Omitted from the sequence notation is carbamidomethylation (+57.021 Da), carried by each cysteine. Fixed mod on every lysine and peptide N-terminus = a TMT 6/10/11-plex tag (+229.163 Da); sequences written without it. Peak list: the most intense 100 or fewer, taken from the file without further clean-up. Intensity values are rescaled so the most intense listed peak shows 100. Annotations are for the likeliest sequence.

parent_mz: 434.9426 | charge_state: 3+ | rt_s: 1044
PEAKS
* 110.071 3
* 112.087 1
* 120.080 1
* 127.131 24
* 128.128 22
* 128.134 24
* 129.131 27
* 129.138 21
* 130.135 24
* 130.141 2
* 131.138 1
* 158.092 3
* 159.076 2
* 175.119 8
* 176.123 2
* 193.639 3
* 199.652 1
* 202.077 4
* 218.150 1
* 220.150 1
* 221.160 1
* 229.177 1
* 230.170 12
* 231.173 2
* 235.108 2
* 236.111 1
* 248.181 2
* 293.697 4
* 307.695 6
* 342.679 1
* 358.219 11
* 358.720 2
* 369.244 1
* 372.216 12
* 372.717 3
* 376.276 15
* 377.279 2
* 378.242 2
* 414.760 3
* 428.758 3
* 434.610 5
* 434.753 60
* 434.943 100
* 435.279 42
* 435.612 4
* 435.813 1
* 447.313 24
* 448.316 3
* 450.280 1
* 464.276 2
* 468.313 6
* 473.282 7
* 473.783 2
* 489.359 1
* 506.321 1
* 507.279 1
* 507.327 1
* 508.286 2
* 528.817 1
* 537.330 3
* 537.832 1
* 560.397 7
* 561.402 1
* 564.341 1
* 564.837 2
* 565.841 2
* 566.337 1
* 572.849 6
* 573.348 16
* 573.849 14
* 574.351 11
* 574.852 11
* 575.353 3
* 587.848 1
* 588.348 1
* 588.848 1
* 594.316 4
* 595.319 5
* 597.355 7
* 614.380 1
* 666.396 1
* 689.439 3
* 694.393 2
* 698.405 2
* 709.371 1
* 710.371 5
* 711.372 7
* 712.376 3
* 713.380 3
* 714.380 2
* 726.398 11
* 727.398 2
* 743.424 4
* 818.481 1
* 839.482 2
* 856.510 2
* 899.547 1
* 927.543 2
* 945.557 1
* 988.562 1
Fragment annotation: y1 +K = 376.28; y2 +A = 447.31; y3 +I = 560.40; y4 +E = 689.44; y5 +E = 818.48; b1 2+ +R = 193.64; b3 +VE = 614.38; b3 2+ = 307.70; b4 +E = 743.42; b4 2+ = 372.22; b5 +I = 856.51; b5 2+ = 428.76; b6 +A = 927.54; b6 2+ = 464.28; y6-H2O = 899.55; b2-NH3 = 468.31; b3-NH3 = 597.36; b4-NH3 = 726.40; b5-NH3 = 839.48; precursor 3+ = 434.94; immonium R-NH3 = 112.09; tag ion = 230.17; reporter = 127.13; reporter = 128.13; reporter = 128.13; reporter = 129.13; reporter = 129.14; reporter = 130.14; reporter = 130.14; reporter = 131.14; tag ion isotope = 231.17; b4 2+ isotope = 372.72; y1 isotope = 377.28; precursor 3+ isotope = 435.28; precursor 3+ 2nd isotope = 435.61; y2 isotope = 448.32; y3 isotope = 561.40; b4-NH3 isotope = 727.40
Suggested sequence: RVEEIAK
Confidence: fairly high
Also possible: none in contention
Calculated monoisotopic mass: 1301.8073 Da; Precursor error: -1.0 ppm; Bond coverage: 6 of 6; Observed mass: 1301.806 Da

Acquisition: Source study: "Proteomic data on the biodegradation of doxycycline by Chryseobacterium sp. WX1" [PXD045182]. This sample is of Chryseobacterium sp. P567 origin. Experimental condition: strain: WX1; material: cells; time: 24 h; medium: doxycycline degradation medium. The protease used was trypsin. Instrument: Orbitrap Exploris 480, HCD.